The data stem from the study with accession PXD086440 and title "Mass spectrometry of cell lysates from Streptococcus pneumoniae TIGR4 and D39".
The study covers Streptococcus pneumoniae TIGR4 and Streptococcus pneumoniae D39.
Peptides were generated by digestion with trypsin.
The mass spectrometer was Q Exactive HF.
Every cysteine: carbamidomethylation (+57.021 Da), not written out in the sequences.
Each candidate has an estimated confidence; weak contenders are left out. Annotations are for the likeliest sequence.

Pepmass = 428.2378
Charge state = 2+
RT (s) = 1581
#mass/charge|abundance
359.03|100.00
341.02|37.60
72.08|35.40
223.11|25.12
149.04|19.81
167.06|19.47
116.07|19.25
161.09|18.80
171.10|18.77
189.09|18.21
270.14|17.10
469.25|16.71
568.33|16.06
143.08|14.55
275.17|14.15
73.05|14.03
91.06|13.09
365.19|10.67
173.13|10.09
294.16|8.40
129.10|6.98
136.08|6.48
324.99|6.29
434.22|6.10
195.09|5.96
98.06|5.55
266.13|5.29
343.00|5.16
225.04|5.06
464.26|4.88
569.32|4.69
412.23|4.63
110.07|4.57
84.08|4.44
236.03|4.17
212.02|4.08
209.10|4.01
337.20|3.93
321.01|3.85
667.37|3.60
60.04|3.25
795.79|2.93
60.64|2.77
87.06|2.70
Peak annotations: a1 60.04; immonium V 72.08; immonium K-NH3 84.08; immonium H 110.07; y1-H2O 129.10; a2 161.09; b2 189.09; internal GHA 266.13; b3-H2O 270.14; y3 275.17; internal VGH 294.16; internal VGHA 365.19; y4 412.23; y5 469.25; y6 568.33
Potential peptides:
- STVVGHAGK - near certain, 99%
Modifications: none
Elemental formula: C36H62N12O12
Calculated monoisotopic mass: 854.4610 Da
Bond coverage: 5 of 8
Precursor neutral mass: 854.461 Da